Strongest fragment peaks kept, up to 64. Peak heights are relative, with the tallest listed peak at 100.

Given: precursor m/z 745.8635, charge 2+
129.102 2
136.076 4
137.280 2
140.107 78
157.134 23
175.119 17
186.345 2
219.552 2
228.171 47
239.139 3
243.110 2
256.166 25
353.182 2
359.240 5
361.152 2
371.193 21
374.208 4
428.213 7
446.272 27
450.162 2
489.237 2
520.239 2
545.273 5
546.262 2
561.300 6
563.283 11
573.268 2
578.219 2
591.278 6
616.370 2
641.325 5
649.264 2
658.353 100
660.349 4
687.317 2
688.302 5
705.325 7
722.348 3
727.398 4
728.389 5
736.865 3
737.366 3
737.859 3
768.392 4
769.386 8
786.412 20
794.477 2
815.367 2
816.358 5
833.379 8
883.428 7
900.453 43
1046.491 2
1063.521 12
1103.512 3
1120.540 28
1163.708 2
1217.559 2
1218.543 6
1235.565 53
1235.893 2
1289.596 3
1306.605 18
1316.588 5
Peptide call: K(prop)ADGYNQPDSK(prop)R (0.50) or (prop)-KADGYNQPDSK(prop)R (0.40)
What each peak is (first sequence): 175.119 [y1 +R], 359.240 [y2 +K(prop)], 446.272 [y3 +S], 561.300 [y4 +D], 658.353 [y5 +P], 786.412 [y6 +Q], 900.453 [y7 +N], 1063.521 [y8 +Y], 1120.540 [y9 +G], 1235.565 [y10 +D], 1306.605 [y11 +A], 256.166 [b2 +K(prop)A], 371.193 [b3 +D], 428.213 [b4 +G], 591.278 [b5 +Y], 705.325 [b6 +N], 833.379 [b7 +Q], 641.325 [y5-NH3], 769.386 [y6-NH3], 883.428 [y7-NH3], 1046.491 [y8-NH3], 1103.512 [y9-NH3], 1217.559 [y10-H2O], 1218.543 [y10-NH3], 239.139 [b2-NH3], 353.182 [b3-H2O], 573.268 [b5-H2O], 815.367 [b7-H2O], 816.358 [b7-NH3], 157.134 [a1], 228.171 [a2], 563.283 [a5], 736.865 [precursor-H2O++], 243.110 [internal-NQ], 450.162 [internal-DGYN], 136.076 [Imm-Y], 737.366 [precursor-H2O++ M+1]

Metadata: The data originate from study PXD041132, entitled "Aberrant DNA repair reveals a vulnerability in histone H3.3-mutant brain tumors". The sample material stems from Homo sapiens. Conditions of this sample: strain: U2OS; material: cells (histone gel bands from total extract). Proteolysis: trypsin. For these measurements the instrument was Q Exactive HF and fragmentation was done by HCD.